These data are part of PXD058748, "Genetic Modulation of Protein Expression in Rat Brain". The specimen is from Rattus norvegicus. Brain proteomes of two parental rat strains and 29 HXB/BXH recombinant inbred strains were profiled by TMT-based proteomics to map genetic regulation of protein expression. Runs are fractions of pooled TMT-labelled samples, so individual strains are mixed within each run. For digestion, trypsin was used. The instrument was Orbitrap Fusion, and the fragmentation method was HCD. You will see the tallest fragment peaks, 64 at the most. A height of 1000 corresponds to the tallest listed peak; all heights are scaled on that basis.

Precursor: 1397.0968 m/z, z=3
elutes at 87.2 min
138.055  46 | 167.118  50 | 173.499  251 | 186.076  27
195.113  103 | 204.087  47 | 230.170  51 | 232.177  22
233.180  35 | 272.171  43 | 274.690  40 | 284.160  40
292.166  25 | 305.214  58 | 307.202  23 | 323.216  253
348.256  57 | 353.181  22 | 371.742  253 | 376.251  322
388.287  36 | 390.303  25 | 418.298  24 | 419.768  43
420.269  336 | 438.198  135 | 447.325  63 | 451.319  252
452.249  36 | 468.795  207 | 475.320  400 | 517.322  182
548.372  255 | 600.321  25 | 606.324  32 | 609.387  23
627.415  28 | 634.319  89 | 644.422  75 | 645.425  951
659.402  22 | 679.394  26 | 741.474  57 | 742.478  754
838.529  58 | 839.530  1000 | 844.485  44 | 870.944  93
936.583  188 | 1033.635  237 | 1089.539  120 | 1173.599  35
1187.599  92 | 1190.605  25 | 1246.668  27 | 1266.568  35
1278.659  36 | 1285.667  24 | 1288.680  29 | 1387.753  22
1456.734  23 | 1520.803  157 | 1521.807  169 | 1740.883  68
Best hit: (tmtpro)-AVPSGQSQTGAVTHDPPQDPVPVSSVSLIPPPPPPK(tmtpro) (very likely)
Chemical formula: C176[13C]14H304N44[15N]4O57; Backbone bonds with an ion: 17 of 35; Precursor neutral mass: 4188.269 Da
Fragment ions: internal PP-CO 167.118; internal PP 195.113; y2²⁺ 274.690; internal VPS 284.160; internal PPP 292.166; whole tag 305.214; y3²⁺ 323.216; a1 348.256; y4²⁺ 371.742; b1 376.251; y5²⁺ 420.269; internal DPPQ 438.198; a2 447.325; y1 451.319; y6²⁺ 468.795; b2 475.320; y7²⁺ 517.322; y2 548.372; y3-H2O 627.415; internal PPQDPV 634.319; y3 645.425; b4 659.402; y4 742.478; y5 839.530; b6 844.485; b15²⁺ 870.944; y6 936.583; y7 1033.635; b19²⁺ 1089.539; b21²⁺ 1187.599; b23²⁺ 1285.667; b11 1288.680; b12 1387.753; b27-H2O²⁺ 1456.734; b15 1740.883